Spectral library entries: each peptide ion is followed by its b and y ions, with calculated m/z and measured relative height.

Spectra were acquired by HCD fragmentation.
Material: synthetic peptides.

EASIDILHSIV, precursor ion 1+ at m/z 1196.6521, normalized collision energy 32
455.261/100 = y4
966.489/73 = b9
879.457/65 = b8
516.230/50 = b5
629.314/43 = b6
568.345/26 = y5
742.398/21 = b7
1079.573/19 = b10
796.456/11 = y7

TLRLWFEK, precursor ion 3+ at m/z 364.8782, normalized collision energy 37
147.113/100 = y1
371.240/62 = b3
817.472/46 = b6
276.155/35 = y2
423.224/35 = y3
484.324/11 = b4
215.139/9 = b2
670.404/9 = b5
186.124/6 = b3²⁺
439.748/6 = y6²⁺
609.303/5 = y4
496.290/4 = y7²⁺
722.387/3 = y5
212.116/2 = y3²⁺

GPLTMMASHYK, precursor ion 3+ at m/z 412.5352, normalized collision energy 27
736.345/100 = y6
605.304/84 = y5
155.081/72 = b2
867.385/44 = y7
534.267/35 = y4
484.720/26 = y8²⁺
310.176/21 = y2
968.433/20 = y8
447.235/18 = y3
434.196/16 = y7²⁺
541.262/12 = y9²⁺
147.113/10 = y1
268.166/9 = b3
368.676/9 = y6²⁺
369.213/8 = b4
267.637/7 = y4²⁺
303.156/5 = y5²⁺
224.121/4 = y3²⁺
500.254/4 = b5
589.788/1 = y10²⁺
631.294/1 = b6

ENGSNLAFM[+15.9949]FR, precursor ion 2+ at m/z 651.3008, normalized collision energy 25
687.328/100 = y5
616.291/68 = y4
800.412/29 = y6
469.223/23 = y3
914.455/22 = y7
1058.509/21 = y9
322.187/14 = y2
244.093/10 = b2
1001.487/8 = y8
175.119/7 = y1
615.273/4 = b6
301.114/3 = b3
388.146/3 = b4
502.189/2 = b5
586.779/2 = y10²⁺
686.310/2 = b7
457.731/1 = y7²⁺
529.758/1 = y9²⁺

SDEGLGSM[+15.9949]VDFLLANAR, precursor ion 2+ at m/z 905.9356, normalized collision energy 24
1309.657/100 = y12
431.236/86 = y4
919.500/68 = y8
502.214/65 = b5
544.320/65 = y5
389.130/62 = b4
246.156/51 = y2
360.199/43 = y3
1018.568/43 = y9
657.404/32 = y6
740.385/32 = y14²⁺
804.473/30 = y7
1252.635/30 = y11
892.372/27 = b9
1165.603/27 = y10
804.906/24 = y15²⁺
203.066/22 = b2
711.874/22 = y13²⁺
1267.551/22 = b12
175.119/19 = y1
559.236/19 = b6
646.268/19 = b7
793.303/19 = b8
1380.635/19 = b13
332.109/14 = b3
1007.399/14 = b10
1154.467/11 = b11
1451.672/8 = b14
655.332/5 = y12²⁺
1479.762/5 = y14
626.821/3 = y11²⁺
1422.741/3 = y13

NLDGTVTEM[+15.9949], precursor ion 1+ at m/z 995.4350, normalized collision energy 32
166.053/100 = y1
396.144/72 = y3
228.134/63 = b2
501.230/36 = b5
295.096/32 = y2
495.212/23 = y4
343.161/20 = b3
600.299/16 = b6
400.183/13 = b4
830.389/11 = b8

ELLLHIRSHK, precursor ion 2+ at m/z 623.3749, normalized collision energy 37
243.134/100 = b2
777.448/98 = y6
890.532/60 = y7
147.113/51 = y1
640.389/49 = y5
527.305/38 = y4
356.218/36 = b3
389.228/31 = y6²⁺
1003.616/27 = y8
445.770/16 = y7²⁺
502.312/11 = y8²⁺
550.322/10 = b9²⁺
284.172/9 = y2
558.854/8 = y9²⁺
606.361/8 = b5
1099.637/8 = b9
962.578/7 = b8

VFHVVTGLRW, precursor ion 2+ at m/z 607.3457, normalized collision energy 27
484.277/100 = y8²⁺
731.420/61 = y6
384.203/46 = b3
830.488/46 = y7
632.352/22 = y5
483.271/20 = b4
557.811/17 = y9²⁺
967.547/15 = y8
531.304/9 = y4
205.097/8 = y1
505.301/8 = b9²⁺
582.340/8 = b5
247.144/3 = b2
683.388/3 = b6
361.198/2 = y2
1009.594/1 = b9

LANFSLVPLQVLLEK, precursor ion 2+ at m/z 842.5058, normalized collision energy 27
939.587/100 = y8
1038.656/41 = y9
1238.772/31 = y11
299.171/21 = b3
1151.740/19 = y10
185.128/8 = b2
1385.840/8 = y12
446.240/6 = b4
502.324/6 = y4
646.356/6 = b6
276.155/3 = y2
745.424/3 = b7
533.272/2 = b5

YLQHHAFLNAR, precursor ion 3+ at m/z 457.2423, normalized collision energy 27
483.257/100 = y8²⁺
603.828/96 = y10²⁺
414.727/68 = y7²⁺
473.283/61 = y4
547.286/54 = y9²⁺
620.352/48 = y5
691.389/45 = y6
828.448/45 = y7
360.199/41 = y3
277.155/32 = b2
375.688/29 = b6²⁺
340.169/21 = b5²⁺
449.222/18 = b7²⁺
175.119/9 = y1
246.156/7 = y2
679.331/7 = b5
310.679/5 = y5²⁺
965.506/5 = y8
405.213/4 = b3
505.764/4 = b8²⁺
542.272/4 = b4
750.368/4 = b6
237.145/2 = y4²⁺
346.198/2 = y6²⁺

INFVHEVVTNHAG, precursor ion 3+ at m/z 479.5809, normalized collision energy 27
662.326/100 = y12²⁺
605.304/52 = y11²⁺
482.236/49 = y9²⁺
228.134/26 = b2
499.226/25 = y5
598.294/21 = y6
531.770/16 = y10²⁺
826.405/16 = y8
697.363/13 = y7
963.464/13 = y9
284.135/10 = y3
398.178/6 = y4
370.690/5 = b6²⁺
375.203/5 = b3
147.076/4 = y2
611.330/3 = b5
1062.533/3 = y10
250.117/2 = y5²⁺
299.651/2 = y6²⁺
420.224/2 = b7²⁺
740.373/2 = b6